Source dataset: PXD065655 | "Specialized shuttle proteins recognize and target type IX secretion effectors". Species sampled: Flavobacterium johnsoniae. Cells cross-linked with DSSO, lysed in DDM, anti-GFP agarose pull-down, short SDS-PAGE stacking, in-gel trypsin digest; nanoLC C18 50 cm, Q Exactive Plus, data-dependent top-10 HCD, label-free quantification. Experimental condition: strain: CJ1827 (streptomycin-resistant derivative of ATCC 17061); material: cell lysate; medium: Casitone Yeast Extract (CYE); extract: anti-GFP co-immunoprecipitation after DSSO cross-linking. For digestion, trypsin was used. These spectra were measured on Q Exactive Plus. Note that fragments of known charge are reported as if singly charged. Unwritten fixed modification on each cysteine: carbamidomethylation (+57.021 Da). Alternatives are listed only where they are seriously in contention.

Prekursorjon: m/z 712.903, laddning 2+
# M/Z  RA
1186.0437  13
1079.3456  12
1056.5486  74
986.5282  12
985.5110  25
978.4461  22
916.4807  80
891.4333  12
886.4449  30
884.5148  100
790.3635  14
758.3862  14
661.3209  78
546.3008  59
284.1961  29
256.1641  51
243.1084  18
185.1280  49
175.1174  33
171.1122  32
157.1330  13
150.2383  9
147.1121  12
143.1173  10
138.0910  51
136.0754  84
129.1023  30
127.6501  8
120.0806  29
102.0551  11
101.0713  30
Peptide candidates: {"AIALAVQNNQNLR": "99%"}
Elemental formula: C60H105N21O19
Bond coverage: 7 of 12
Taxon: Flavobacterium johnsoniae
Observed mass: 1423.791 Da
Peak identities: 101.0713 = Q immonium, 157.1330 = a2, 175.1174 = y1, 185.1280 = b2, 256.1641 = b3, 284.1961 = internal LAV, 758.3862 = y6, 886.4449 = y7, 985.5110 = y8, 1056.5486 = y9